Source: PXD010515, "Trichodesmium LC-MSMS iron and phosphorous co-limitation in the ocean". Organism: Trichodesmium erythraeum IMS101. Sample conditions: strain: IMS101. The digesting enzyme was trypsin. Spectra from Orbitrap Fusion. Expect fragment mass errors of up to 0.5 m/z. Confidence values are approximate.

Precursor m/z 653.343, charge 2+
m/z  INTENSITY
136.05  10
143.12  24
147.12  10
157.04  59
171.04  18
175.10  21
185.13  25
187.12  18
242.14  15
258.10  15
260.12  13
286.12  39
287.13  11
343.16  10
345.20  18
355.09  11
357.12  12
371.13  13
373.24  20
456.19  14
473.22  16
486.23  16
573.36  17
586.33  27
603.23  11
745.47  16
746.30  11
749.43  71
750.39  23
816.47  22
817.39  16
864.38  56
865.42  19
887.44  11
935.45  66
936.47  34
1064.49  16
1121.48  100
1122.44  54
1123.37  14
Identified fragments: y1+ +R at 175.10 | y3+ +GL at 345.20 | y4+ +Q at 473.22 | y5+ +L at 586.33 | y6+ +Y at 749.43 | y7+ +D at 864.38 | y8+ +A at 935.45 | y9+ +E at 1064.49 | y10+ +G at 1121.48 | b2+ +AL at 185.13 | b3+ +G at 242.14 | b4+ +E at 371.13 | y4-NH3+ at 456.19 | a4+ at 343.16 | a2+ or y1-H2O+ at 157.04 | immonium Y at 136.05 | y6+ M+1 at 750.39 | y7+ M+1 at 865.42 | y8+ M+1 at 936.47 | y10+ M+1 at 1122.44
Sequence: ALGEADYLQGLR
Confidence: firm, 99%
Modified residues: none | Molecular formula: C57H92N16O19 | Matched intensity: 67% | Bond coverage: 9 of 11 | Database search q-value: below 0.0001 | Protein match: PBS lyase HEAT-like repeat (Tery_0929, Q117K0) | Residues: 630-641 | Measured neutral mass: 1304.671 Da | Order not shown by the fragments: A1-L2, G10-L11